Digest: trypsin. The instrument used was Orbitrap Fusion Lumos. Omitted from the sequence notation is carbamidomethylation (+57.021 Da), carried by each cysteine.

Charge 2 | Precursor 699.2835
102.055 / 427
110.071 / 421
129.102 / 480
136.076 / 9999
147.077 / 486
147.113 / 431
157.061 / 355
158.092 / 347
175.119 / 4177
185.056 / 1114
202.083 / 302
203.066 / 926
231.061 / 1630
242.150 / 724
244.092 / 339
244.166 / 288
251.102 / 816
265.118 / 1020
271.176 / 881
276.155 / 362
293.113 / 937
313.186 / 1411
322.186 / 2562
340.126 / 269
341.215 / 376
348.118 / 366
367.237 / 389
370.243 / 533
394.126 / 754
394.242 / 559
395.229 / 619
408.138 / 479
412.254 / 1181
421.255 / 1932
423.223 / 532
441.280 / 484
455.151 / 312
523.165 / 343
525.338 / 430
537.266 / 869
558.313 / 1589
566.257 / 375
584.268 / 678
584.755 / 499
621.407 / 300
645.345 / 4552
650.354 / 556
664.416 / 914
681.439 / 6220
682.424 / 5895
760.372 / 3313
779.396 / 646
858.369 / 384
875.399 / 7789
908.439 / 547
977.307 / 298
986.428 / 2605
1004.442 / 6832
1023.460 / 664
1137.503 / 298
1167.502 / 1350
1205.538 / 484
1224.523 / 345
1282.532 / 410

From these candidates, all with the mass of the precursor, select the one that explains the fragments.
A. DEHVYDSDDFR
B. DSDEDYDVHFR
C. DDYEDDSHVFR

C, DDYEDDSHVFR.

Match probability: 0.99
Peak labels:
m/z 102.055: imm(E)
m/z 110.071: imm(H)
m/z 136.076: imm(Y)
m/z 158.092: y1-NH3
m/z 175.119: y1
m/z 203.066: a2
m/z 231.061: b2
m/z 265.118: internal-YE-CO
m/z 293.113: internal-YE
m/z 322.186: y2
m/z 340.126: internal-DSH
m/z 394.126: b3
m/z 408.138: internal-DYE
m/z 421.255: y3
m/z 455.151: internal-DDSH
m/z 523.165: b4
m/z 558.313: y4
m/z 645.345: y5
m/z 760.372: y6
m/z 858.369: y7-NH3
m/z 875.399: y7
m/z 977.307: b8
m/z 986.428: y8-H2O
m/z 1004.442: y8
m/z 1167.502: y9
m/z 1282.532: y10